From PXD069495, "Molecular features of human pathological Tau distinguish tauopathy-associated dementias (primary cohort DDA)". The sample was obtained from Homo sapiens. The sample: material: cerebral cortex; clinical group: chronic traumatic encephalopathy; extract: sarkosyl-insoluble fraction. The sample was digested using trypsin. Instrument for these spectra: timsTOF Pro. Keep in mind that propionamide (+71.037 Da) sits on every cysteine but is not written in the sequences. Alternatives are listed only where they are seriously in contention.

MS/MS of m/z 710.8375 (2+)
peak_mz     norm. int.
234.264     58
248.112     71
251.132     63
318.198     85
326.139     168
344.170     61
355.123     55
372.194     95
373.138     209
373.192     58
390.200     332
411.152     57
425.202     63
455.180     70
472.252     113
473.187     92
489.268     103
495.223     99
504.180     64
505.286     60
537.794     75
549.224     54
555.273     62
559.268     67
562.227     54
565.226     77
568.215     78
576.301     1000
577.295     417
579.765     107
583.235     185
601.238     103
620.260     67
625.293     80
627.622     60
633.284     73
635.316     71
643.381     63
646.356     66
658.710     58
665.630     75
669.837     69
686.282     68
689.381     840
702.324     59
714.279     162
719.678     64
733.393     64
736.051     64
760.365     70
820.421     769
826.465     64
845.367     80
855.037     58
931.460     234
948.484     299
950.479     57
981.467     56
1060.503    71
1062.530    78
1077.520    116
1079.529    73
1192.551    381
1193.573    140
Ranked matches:
  EVDEQMLSVQS[Formyl]K | 85%
PTMs: formylation on S11 | Molecular formula: C58H97N15O24S | Explained intensity: 63% | Protein match: Tubulin beta-4A chain (TUBB4A, P04350) | Taxon: Homo sapiens
Assigned peaks: b3-H2O (326.14), internal DEQ-H2O (355.12), y3-H2O (372.19), internal DEQ (373.14), internal QML (373.19), y3 (390.20), b4-H2O (455.18), b4 (473.19), y4 (489.27), y5-NH3 (559.27), y5 (576.30), b5-H2O (583.24), b5 (601.24), y6 (689.38), prec-NH3^2 (702.32), b6-H2O (714.28), y7 (820.42), b7 (845.37), y8-NH3 (931.46), y8 (948.48), y9-NH3 (1060.50), y9 (1077.52), y10 (1192.55)